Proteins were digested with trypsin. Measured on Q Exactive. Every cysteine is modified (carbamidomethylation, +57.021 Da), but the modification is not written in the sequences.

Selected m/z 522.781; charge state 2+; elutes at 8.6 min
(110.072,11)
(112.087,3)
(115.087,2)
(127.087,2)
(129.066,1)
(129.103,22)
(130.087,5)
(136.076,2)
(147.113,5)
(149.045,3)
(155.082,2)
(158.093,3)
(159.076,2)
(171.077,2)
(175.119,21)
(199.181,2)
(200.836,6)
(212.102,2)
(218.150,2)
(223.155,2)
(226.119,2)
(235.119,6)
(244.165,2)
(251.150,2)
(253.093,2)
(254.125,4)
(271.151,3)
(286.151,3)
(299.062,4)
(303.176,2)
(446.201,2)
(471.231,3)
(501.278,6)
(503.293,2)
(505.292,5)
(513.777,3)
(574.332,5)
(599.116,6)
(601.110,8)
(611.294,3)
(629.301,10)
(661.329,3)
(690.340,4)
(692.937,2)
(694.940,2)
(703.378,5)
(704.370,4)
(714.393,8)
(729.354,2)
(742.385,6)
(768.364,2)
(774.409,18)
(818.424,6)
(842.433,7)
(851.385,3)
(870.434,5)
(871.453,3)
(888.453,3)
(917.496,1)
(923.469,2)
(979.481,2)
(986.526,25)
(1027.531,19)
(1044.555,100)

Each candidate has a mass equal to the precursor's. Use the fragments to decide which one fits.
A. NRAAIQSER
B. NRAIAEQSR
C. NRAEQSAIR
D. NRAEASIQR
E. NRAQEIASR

(D)

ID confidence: 99%
Fragment ions:
175.119  y1
303.176  y2
503.293  y4
574.332  y5
703.378  y6
774.409  y7
271.151  b2
471.231  b4
629.301  b6
742.385  b7
870.434  b8
158.093  y1-NH3
286.151  y2-NH3
254.125  b2-NH3
611.294  b6-H2O
714.393  a7
513.777  precursor-H2O^2+
1044.555  precursor
112.087  imm R-NH3